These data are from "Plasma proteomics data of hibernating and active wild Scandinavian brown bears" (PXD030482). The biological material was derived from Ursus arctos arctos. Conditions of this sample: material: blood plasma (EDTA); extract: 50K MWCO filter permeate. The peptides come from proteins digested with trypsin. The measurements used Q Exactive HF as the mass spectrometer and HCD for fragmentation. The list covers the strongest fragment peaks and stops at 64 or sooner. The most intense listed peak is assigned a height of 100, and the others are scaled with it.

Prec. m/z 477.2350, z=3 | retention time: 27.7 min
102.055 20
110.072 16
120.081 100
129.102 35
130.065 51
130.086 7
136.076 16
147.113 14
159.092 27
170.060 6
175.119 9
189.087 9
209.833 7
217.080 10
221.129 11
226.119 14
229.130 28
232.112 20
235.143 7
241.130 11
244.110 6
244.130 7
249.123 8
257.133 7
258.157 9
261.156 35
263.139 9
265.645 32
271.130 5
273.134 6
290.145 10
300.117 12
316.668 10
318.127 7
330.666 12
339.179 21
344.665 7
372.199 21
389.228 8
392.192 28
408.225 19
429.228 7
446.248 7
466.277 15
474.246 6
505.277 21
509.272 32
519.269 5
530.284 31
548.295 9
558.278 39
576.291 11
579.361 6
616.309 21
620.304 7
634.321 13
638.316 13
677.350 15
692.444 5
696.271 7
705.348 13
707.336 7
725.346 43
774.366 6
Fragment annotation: 102.055 [imm E]; 120.081 [imm F]; 129.102 [y1-H2O]; 130.086 [y1-NH3]; 147.113 [y1]; 159.092 [imm W]; 189.087 [internal SE-CO]; 217.080 [internal SE]; 221.129 [internal TF-CO]; 241.130 [b2-NH3]; 244.130 [y2-NH3]; 249.123 [internal TF]; 258.157 [b2]; 261.156 [y2]; 271.130 [b4-NH3²⁺]; 300.117 [internal SET-H2O]; 318.127 [internal SET]; 344.665 [b5-NH3²⁺]; 372.199 [b3]; 408.225 [y3]; 509.272 [y4]; 530.284 [a4]; 558.278 [b4]; 620.304 [y5-H2O]; 638.316 [y5]; 677.350 [a5]; 705.348 [b5]; 707.336 [y6-H2O]; 725.346 [y6]; 774.366 [b6-H2O]
Peptide call: TRNWFSETFNK
Probability correct: 99%
Theoretical neutral mass: 1428.6786 Da; Cleavages seen: 9 of 10; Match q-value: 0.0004; Observed mass: 1428.683 Da; Residues whose order the peaks leave open: T1-R2